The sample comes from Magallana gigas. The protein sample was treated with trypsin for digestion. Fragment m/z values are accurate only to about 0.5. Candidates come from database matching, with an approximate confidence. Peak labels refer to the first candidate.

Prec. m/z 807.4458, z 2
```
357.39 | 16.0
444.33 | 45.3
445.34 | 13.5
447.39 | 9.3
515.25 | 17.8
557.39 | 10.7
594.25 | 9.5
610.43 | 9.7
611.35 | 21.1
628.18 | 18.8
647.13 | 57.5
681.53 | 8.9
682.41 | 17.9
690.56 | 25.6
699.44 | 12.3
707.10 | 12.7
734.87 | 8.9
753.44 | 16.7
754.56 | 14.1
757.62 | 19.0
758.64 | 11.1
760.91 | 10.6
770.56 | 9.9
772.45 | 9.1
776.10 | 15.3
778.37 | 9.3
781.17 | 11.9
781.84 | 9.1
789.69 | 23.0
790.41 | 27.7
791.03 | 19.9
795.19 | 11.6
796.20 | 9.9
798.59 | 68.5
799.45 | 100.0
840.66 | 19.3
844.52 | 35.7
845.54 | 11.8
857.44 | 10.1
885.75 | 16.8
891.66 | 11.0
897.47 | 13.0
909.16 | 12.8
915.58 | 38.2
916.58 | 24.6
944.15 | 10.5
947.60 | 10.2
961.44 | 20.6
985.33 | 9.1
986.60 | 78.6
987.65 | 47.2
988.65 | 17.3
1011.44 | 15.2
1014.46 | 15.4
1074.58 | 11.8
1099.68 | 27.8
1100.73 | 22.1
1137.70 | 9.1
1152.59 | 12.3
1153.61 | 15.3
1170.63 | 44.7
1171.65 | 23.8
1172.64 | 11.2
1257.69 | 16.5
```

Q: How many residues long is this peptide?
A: Peptide length = 16 residues.

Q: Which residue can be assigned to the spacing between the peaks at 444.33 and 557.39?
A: Between the peaks lies a gap of 113.06, matching leucine or isoleucine (L/I), for which the residue mass is 113.08.

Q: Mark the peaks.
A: {"357.39": "y3", "444.33": "y4", "557.39": "y5", "757.62": "y7", "844.52": "y8", "915.58": "y9", "986.60": "y10", "1099.68": "y11", "707.10": "y14^2+", "515.25": "b5", "628.18": "b6", "699.44": "b7", "857.44": "b9", "1257.69": "b13", "611.35": "b6-NH3", "682.41": "b7-NH3", "753.44": "b8-NH3", "1152.59": "b12-H2O", "1153.61": "b12-NH3", "1170.63": "y12 or b12", "798.59": "parent-H2O^2+", "445.34": "y4 iso1", "758.64": "y7 iso1", "845.54": "y8 iso1", "916.58": "y9 iso1", "987.65": "y10 iso1", "1100.73": "y11 iso1"}

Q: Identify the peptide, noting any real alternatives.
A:
- NSQNAIAASSILSPLK: 99%